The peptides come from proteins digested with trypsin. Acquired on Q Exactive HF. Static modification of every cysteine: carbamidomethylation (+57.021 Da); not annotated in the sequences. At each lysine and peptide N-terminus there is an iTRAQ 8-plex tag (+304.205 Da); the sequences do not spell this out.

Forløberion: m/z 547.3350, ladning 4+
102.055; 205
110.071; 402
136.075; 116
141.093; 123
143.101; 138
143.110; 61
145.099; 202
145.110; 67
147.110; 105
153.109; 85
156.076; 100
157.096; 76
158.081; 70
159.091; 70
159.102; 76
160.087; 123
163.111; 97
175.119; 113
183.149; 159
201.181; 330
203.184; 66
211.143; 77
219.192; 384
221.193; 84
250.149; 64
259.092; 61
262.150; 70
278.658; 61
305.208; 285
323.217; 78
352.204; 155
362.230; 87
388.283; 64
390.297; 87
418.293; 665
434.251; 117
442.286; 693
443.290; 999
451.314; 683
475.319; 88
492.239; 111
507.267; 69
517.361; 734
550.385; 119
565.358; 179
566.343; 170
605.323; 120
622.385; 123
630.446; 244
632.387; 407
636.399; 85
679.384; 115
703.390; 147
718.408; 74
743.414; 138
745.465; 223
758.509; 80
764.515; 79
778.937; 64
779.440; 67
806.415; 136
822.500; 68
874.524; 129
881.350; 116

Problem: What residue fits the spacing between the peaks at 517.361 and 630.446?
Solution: Taking the difference yields 113.085, in agreement with leucine or isoleucine (L/I), residue mass 113.084.

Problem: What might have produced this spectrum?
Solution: IVLAGAGGVNHETLVK (confidence 99%)

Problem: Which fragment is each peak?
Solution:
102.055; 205 [imm E]
110.071; 402 [imm H]
136.075; 116 [none]
141.093; 123 [none]
143.101; 138 [none]
143.110; 61 [none]
145.099; 202 [none]
145.110; 67 [none]
147.110; 105 [none]
153.109; 85 [none]
156.076; 100 [none]
157.096; 76 [none]
158.081; 70 [none]
159.091; 70 [none]
159.102; 76 [none]
160.087; 123 [none]
163.111; 97 [none]
175.119; 113 [none]
183.149; 159 [none]
201.181; 330 [none]
203.184; 66 [none]
211.143; 77 [none]
219.192; 384 [none]
221.193; 84 [none]
250.149; 64 [none]
259.092; 61 [none]
262.150; 70 [none]
278.658; 61 [none]
305.208; 285 [tag ion]
323.217; 78 [none]
352.204; 155 [none]
362.230; 87 [none]
388.283; 64 [none]
390.297; 87 [a1]
418.293; 665 [b1]
434.251; 117 [y9 3+]
442.286; 693 [none]
443.290; 999 [none]
451.314; 683 [y1]
475.319; 88 [none]
492.239; 111 [none]
507.267; 69 [none]
517.361; 734 [b2]
550.385; 119 [y2]
565.358; 179 [none]
566.343; 170 [none]
605.323; 120 [none]
622.385; 123 [none]
630.446; 244 [b3]
632.387; 407 [none]
636.399; 85 [none]
679.384; 115 [y10 2+]
703.390; 147 [b12-NH3 2+]
718.408; 74 [none]
743.414; 138 [y12 2+]
745.465; 223 [none]
758.509; 80 [b5]
764.515; 79 [y4]
778.937; 64 [y13 2+]
779.440; 67 [y13 2+ isotope]
806.415; 136 [none]
822.500; 68 [none]
874.524; 129 [none]
881.350; 116 [none]

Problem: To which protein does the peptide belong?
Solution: Mitochondrial-processing peptidase subunit beta (C7M84_006669, A0A3R7STU0), residues 227 to 242.

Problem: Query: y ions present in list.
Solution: y1, y2, y4, y9, y10, y12 and y13.

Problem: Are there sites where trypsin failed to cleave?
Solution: It has none.

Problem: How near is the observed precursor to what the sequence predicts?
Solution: Calculation gives m/z 547.3334, hence an error of +3.0 ppm.